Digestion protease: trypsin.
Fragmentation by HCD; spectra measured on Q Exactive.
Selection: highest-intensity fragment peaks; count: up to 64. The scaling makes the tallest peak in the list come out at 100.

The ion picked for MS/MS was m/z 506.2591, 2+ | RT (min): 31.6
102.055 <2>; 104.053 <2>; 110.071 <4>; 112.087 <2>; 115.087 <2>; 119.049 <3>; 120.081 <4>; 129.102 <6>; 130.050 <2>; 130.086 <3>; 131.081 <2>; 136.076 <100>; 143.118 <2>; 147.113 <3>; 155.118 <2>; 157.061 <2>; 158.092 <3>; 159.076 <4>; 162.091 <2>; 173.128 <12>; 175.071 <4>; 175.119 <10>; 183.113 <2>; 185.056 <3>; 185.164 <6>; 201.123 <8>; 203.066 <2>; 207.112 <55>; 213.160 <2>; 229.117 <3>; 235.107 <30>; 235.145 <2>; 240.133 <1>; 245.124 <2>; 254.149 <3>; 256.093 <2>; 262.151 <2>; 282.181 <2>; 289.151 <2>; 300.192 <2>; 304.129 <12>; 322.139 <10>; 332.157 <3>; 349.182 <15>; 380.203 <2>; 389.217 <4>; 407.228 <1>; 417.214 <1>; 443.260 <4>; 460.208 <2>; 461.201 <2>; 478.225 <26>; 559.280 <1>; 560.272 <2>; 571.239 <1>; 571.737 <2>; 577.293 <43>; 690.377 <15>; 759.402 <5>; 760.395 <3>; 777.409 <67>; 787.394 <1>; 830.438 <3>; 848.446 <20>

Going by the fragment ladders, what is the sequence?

Taking the precursor at m/z 506.2591 with its charge of 2+, we get a neutral mass of 1010.504 Da.

We read the y series from the C-terminus, starting from water plus a proton (19.018):
y1 175.119: +156.101 = R
y2 262.151: +87.032 = S
y3 349.182: +87.031 = S
y4 478.225: +129.043 = E
y5 577.293: +99.068 = V
y6 690.377: +113.084 = L/I
y7 777.409: +87.032 = S
y8 848.446: +71.037 = A
Taking the last y ion from MH+ leaves 163.06 = Y

b series, N-terminal residue first, counted from a proton (1.007):
b2 235.107: +234.100 = a gap that fits A + Y, or F + S, or H + P (order open)
b3 322.139: +87.032 = S

The matched peptide is YASLVESSR, calculated mass 1010.503 Da. These steps cannot tell L from I.

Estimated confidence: confident
Peaks accounted for:
mz,ion
102.055,imm. E
112.087,imm. R-NH3
131.081,int AS-CO
136.076,imm. Y
157.061,int SS-H2O
158.092,y1-NH3
159.076,int AS
173.128,int SL-CO
175.071,int SS
175.119,y1
183.113,int SL-H2O
185.164,int LV-CO
201.123,int SL
207.112,a2
213.160,int LV
229.117,int VE
235.107,b2
245.124,y2-NH3
262.151,y2
282.181,int SLV-H2O
289.151,y5²⁺
300.192,int SLV
304.129,b3-H2O
322.139,b3
332.157,y3-NH3
349.182,y3
380.203,y7-H2O²⁺
417.214,b4-H2O
461.201,y4-NH3
478.225,y4
559.280,y5-H2O
560.272,y5-NH3
577.293,y5
690.377,y6
759.402,y7-H2O
777.409,y7
830.438,y8-H2O
848.446,y8